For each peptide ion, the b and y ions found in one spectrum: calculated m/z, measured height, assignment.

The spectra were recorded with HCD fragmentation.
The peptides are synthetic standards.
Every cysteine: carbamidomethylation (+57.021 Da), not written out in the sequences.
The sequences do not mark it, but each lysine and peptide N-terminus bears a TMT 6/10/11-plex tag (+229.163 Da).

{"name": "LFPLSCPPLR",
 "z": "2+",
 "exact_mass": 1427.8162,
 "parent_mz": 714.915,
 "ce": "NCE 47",
 "mz": [175.119, 288.203, 343.254, 385.256, 482.309, 490.323, 587.375, 642.339, 700.460, 729.371, 787.492, 842.455, 939.508, 947.522, 1086.576],
 "rel": [55, 2, 100, 7, 40, 73, 3, 5, 10, 7, 7, 4, 15, 3, 6],
 "annotation": ["y1", "y2", "b1", "y3", "y4", "b2", "b3", "y5", "b4", "y6", "b5", "y7", "y8", "b6", "y9"]}

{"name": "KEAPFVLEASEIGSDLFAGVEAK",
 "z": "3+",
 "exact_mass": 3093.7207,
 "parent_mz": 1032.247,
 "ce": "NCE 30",
 "mz": [358.739, 376.276, 394.258, 447.313, 516.318, 565.852, 576.355, 622.394, 675.424, 686.916, 716.471, 718.403, 722.434, 732.445, 765.950, 787.508, 803.482, 830.472, 887.014, 915.524, 950.551, 959.040, 1016.554, 1063.635, 1073.096, 1130.697, 1146.630, 1178.662, 1182.149, 1210.659, 1243.781, 1260.193, 1265.694, 1322.715, 1324.715, 1372.824, 1435.799, 1443.861, 1530.893, 1564.842, 1651.874, 1659.936, 1722.911],
 "rel": [3, 21, 3, 21, 7, 21, 30, 30, 12, 57, 5, 3, 58, 56, 35, 10, 56, 100, 54, 22, 50, 9, 64, 19, 38, 9, 26, 16, 12, 11, 10, 4, 18, 65, 7, 10, 17, 8, 5, 5, 4, 5, 3],
 "annotation": ["b2^2", "y1", "b3^2", "y2", "b5^2", "b6^2", "y3", "b7^2", "y4", "b8^2", "b2", "y12^2", "b9^2", "y5", "b10^2", "b3", "y6", "b11^2", "b12^2", "b13^2", "y7", "b14^2", "b15^2", "y8", "b16^2", "b6", "b17^2", "y9", "b18^2", "b19^2", "b7", "b20^2", "y10", "y11", "b21^2", "b8", "y12", "b9", "b10", "y13", "y14", "b11", "y15"]}

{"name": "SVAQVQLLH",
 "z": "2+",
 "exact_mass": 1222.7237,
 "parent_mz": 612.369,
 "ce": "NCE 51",
 "mz": [156.077, 269.161, 317.202, 416.271, 487.308, 615.366, 714.435, 842.493],
 "rel": [95, 5, 44, 64, 95, 100, 13, 3],
 "annotation": ["y1", "y2", "b1", "b2", "b3", "b4", "b5", "b6"]}

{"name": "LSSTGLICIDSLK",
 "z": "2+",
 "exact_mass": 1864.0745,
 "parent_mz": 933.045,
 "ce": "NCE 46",
 "mz": [343.254, 376.276, 430.286, 517.318, 576.392, 618.366, 675.387, 691.419, 788.472, 804.503, 901.556, 964.534, 1061.586, 1077.618, 1289.697],
 "rel": [79, 68, 54, 35, 42, 35, 100, 9, 48, 3, 13, 4, 3, 1, 2],
 "annotation": ["b1", "y1", "b2", "b3", "y3", "b4", "b5", "y4", "b6", "y5", "b7", "y6", "b8", "y7", "b10"]}

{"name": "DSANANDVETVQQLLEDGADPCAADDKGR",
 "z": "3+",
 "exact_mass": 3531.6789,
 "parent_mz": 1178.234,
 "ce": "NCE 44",
 "mz": [175.119, 232.140, 295.203, 345.197, 352.716, 432.229, 503.266, 561.282, 589.398, 609.809, 617.309, 688.346, 704.425, 802.389, 819.452, 890.489, 917.416, 961.526, 1016.485, 1121.557, 1145.527, 1218.610, 1246.575, 1345.643, 1461.695],
 "rel": [9, 3, 16, 19, 9, 16, 25, 4, 34, 18, 44, 25, 20, 17, 4, 2, 100, 5, 18, 3, 20, 46, 7, 2, 3],
 "annotation": ["y1", "y2", "y3^2", "b1", "y4^2", "b2", "b3", "y8^2", "y3", "y9^2", "b4", "b5", "y4", "b6", "y5", "y6", "b7", "y7", "b8", "y8", "b9", "y9", "b10", "b11", "y12"]}

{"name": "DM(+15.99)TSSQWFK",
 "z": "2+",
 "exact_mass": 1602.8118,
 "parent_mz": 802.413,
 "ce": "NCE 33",
 "mz": [345.197, 376.276, 419.245, 492.233, 523.344, 593.280, 680.312, 709.423, 767.344, 837.482, 895.403, 924.514, 1011.546, 1081.482, 1112.594, 1228.551, 1259.629],
 "rel": [82, 100, 9, 12, 74, 8, 7, 44, 9, 16, 16, 16, 40, 7, 12, 5, 2],
 "annotation": ["b1", "y1", "y4^2", "b2", "y2", "b3", "b4", "y3", "b5", "y4", "b6", "y5", "y6", "b7", "y7", "b8", "y8"]}

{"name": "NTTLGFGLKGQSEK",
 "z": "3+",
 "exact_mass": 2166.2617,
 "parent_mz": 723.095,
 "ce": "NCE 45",
 "mz": [344.213, 376.276, 445.261, 505.318, 546.308, 567.848, 592.350, 624.390, 652.901, 659.393, 695.927, 716.414, 720.409, 724.437, 726.435, 754.945, 777.430, 788.467, 811.488, 863.482, 912.535, 920.504, 1033.588, 1134.688, 1304.794, 1451.862, 1508.884],
 "rel": [100, 87, 67, 25, 93, 10, 51, 3, 10, 43, 6, 68, 16, 5, 5, 13, 72, 8, 5, 30, 4, 47, 18, 11, 6, 3, 4],
 "annotation": ["b1", "y1", "b2", "y2", "b3", "y6^2", "y3", "y7^2", "y8^2", "b4", "b9^2", "b5", "y4", "b10^2", "y9^2", "y10^2", "y5", "b11^2", "y11^2", "b6", "y13^2", "b7", "b8", "y6", "y8", "y9", "y10"]}

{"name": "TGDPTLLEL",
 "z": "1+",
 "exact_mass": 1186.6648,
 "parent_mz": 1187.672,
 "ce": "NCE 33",
 "mz": [331.218, 388.239, 503.266, 600.319, 685.413, 701.367, 814.451, 927.535, 1056.578],
 "rel": [4, 3, 100, 2, 2, 12, 18, 14, 12],
 "annotation": ["b1", "b2", "b3", "b4", "y6", "b5", "b6", "b7", "b8"]}

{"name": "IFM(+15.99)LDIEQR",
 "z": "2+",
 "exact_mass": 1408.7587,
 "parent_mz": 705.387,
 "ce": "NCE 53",
 "mz": [175.119, 303.178, 343.254, 432.220, 490.323, 545.304, 637.358, 660.331, 773.415],
 "rel": [95, 100, 84, 7, 41, 38, 4, 3, 2],
 "annotation": ["y1", "y2", "b1", "y3", "b2", "y4", "b3", "y5", "y6"]}

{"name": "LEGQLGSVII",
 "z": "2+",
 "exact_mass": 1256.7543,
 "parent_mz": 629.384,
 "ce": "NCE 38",
 "mz": [132.102, 245.186, 343.254, 344.254, 472.297, 529.318, 657.377, 770.461, 827.482, 914.514, 915.515, 1013.583, 1126.667],
 "rel": [5, 25, 8, 2, 14, 10, 100, 20, 25, 74, 25, 23, 2],
 "annotation": ["y1", "y2", "b1", "y3", "b2", "b3", "b4", "b5", "b6", "b7", "y9", "b8", "b9"]}

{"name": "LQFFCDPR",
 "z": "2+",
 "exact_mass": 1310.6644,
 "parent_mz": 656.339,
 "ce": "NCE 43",
 "mz": [175.119, 272.172, 343.254, 471.313, 618.381, 765.450, 1040.507],
 "rel": [40, 100, 14, 16, 6, 2, 3],
 "annotation": ["y1", "y2", "b1", "b2", "b3", "b4", "b6"]}

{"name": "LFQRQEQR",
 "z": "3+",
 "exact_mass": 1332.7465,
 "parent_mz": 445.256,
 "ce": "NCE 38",
 "mz": [175.119, 303.178, 343.254, 358.694, 387.745, 432.220, 451.774, 490.323, 496.257, 516.295, 560.279, 580.325, 618.381],
 "rel": [83, 100, 93, 4, 39, 27, 13, 65, 27, 71, 42, 26, 23],
 "annotation": ["y1", "y2", "b1", "y5^2", "b4^2", "y3", "b5^2", "b2", "y7^2", "b6^2", "y4", "b7^2", "b3"]}